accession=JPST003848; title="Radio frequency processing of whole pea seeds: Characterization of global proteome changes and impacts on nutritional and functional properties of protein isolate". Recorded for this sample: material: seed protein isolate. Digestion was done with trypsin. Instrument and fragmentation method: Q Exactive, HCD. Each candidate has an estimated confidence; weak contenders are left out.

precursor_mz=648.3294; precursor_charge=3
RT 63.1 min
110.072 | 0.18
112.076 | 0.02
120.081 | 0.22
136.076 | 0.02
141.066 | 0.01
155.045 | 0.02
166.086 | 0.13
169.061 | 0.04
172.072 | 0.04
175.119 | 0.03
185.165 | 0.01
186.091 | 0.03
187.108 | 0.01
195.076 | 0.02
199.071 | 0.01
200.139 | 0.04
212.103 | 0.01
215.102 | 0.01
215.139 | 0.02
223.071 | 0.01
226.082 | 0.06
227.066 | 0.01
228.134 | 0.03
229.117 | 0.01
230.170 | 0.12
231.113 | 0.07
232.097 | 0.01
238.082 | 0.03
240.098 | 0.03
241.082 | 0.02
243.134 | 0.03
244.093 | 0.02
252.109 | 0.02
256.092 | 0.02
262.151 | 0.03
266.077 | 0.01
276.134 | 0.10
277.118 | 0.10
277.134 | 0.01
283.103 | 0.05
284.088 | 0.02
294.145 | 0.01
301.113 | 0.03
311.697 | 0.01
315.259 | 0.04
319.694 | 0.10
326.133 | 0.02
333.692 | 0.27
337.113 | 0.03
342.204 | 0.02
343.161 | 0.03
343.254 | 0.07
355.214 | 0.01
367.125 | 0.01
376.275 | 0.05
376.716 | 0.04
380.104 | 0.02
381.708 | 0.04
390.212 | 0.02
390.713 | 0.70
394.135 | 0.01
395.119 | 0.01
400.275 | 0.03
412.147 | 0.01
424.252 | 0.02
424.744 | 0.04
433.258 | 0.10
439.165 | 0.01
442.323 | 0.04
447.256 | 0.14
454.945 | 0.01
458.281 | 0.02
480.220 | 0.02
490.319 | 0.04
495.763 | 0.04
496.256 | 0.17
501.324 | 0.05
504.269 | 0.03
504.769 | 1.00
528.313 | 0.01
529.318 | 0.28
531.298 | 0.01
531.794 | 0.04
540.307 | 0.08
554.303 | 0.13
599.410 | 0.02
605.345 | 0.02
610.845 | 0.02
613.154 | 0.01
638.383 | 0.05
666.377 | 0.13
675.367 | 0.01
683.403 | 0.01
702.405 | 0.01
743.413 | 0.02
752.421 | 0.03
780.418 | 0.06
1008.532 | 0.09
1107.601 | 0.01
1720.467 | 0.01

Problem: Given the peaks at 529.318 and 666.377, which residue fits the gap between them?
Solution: Measured gap 137.059 versus residue mass 137.059: a match to histidine (H).

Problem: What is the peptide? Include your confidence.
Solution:
* (tmt)-LGEHNIDVLEGNEQF, probability 0.99

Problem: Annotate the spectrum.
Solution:
mz,ion
110.072,imm. H
120.081,imm. F
166.086,y1
172.072,int(GN)
187.108,int(DV-CO)
200.139,int(NI-CO)
215.102,int(DV)
215.139,int(LE-CO)
226.082,int(NE-H2O)
228.134,int(NI)
229.117,int(ID)
230.170,tag ion
243.134,int(LE)
244.093,int(NE)
252.109,int(HN)
276.134,y2-H2O
277.118,y2-NH3
283.103,int(EGN-H2O)
294.145,y2
301.113,int(EGN)
315.259,a1
333.692,b4 2+
342.204,int(VLE)
343.161,int(NID)
343.254,b1
381.708,b5-H2O 2+
390.713,b5 2+
400.275,b2
447.256,b6 2+
480.220,int(HNID)
495.763,b7-H2O 2+
496.256,b7-NH3 2+
501.324,a3
504.769,b7 2+
529.318,b3
554.303,b8 2+
610.845,b9 2+
638.383,a4
666.377,b4
675.367,b10 2+
752.421,a5
780.418,b5
1008.532,b7
1107.601,b8